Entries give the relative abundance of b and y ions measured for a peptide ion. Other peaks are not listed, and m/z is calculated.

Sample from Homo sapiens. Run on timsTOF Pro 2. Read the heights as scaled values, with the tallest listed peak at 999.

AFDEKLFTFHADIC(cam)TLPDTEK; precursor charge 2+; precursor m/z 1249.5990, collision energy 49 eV
463.1823 (999) b4
589.2828 (500) y5
704.3614 (520) b6
963.4452 (999) y8
1399.6522 (833) y12

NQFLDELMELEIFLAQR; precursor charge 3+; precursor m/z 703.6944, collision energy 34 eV
374.2146 (461) y3
634.3671 (461) y5
747.3308 (999) b6
860.4149 (500) b7
876.4938 (922) y7
1118.6205 (960) y9

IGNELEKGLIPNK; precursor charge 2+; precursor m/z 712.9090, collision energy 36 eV
261.1557 (326) y2
285.1557 (534) b3
358.2085 (999) y3
414.1983 (173) b4
471.2926 (69) y4
527.2824 (153) b5
641.3981 (187) y6
656.3250 (187) b6
769.4930 (278) y7
784.4199 (76) b7
841.4414 (298) b8
954.5255 (437) b9
1011.6197 (333) y9
1067.6095 (742) b10
1254.7052 (236) y11
1311.7267 (83) y12

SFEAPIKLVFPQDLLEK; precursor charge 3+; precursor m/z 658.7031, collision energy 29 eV
235.1077 (421) b2
276.1554 (607) y2
364.1503 (255) b3
389.2395 (627) y3
421.7346 (999) y7^2+
435.1874 (490) b4
443.7553 (284) b8^2+
495.2687 (323) y8^2+
617.3505 (235) y5
645.3243 (108) b6
665.3925 (98) y11^2+
721.9345 (255) y12^2+
745.4091 (118) y6
770.4609 (313) y13^2+
773.4192 (382) b7
805.9794 (500) y14^2+
842.4618 (98) y7
870.5007 (852) y15^2+
886.5033 (215) b8
985.5717 (598) b9
989.5302 (206) y8
1088.5986 (98) y9
1132.6401 (264) b10
1201.6827 (98) y10
1329.7777 (421) y11

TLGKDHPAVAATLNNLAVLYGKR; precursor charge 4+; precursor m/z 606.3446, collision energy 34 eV
215.1390 (339) b2
303.2139 (236) y2
410.7192 (273) b8^2+
460.2534 (405) b9^2+
523.2987 (94) y4
531.2905 (707) b11^2+
581.8144 (339) b12^2+
636.3828 (481) y5
652.3413 (547) b6
735.4512 (999) y6
752.3994 (283) b15^2+
806.4883 (302) y7
919.5724 (358) y8
990.5367 (207) b10
1061.5739 (104) b11
1147.6582 (575) y10
1389.7485 (104) b14

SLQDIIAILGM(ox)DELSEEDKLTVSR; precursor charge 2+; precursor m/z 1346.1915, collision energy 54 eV
361.2194 (560) y3
444.2089 (999) b4
462.2671 (609) y4
557.2930 (244) b5
575.3511 (609) y5
670.3770 (975) b6
741.4141 (536) b7
967.5823 (268) b9
1076.5582 (268) y9
1615.8247 (292) b15

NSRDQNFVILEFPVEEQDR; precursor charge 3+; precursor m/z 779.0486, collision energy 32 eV
358.1833 (186) b3
418.2045 (239) y3
431.6937 (672) b7^2+
436.7090 (760) y7^2+
481.2279 (849) b8^2+
510.2433 (999) y8^2+
537.7700 (769) b9^2+
547.2471 (813) y4
574.7646 (345) y9^2+
594.3120 (575) b10^2+
601.2689 (97) b5
631.3066 (195) y10^2+
658.8333 (734) b11^2+
676.2897 (530) y5
715.3118 (345) b6
732.3675 (619) b12^2+
775.3581 (177) y6
862.3802 (504) b7
872.4108 (539) y7
961.4486 (336) b8
1019.4792 (407) y8
1023.5000 (203) b17^2+
1074.5327 (566) b9
1148.5219 (469) y9
1187.6167 (88) b10
1261.6060 (416) y10
1316.6593 (389) b11
1463.7278 (265) b12

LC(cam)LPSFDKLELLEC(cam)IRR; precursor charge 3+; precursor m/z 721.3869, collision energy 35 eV
274.1220 (111) b2
480.2764 (404) y7^2+
484.2588 (515) b4
604.3348 (464) y4
665.3872 (565) y10^2+
722.9007 (363) y11^2+
839.9509 (383) y13^2+
846.4614 (555) y6
888.4773 (999) y14^2+
945.0193 (807) y15^2+
1025.0347 (252) y16^2+
1429.7760 (222) b12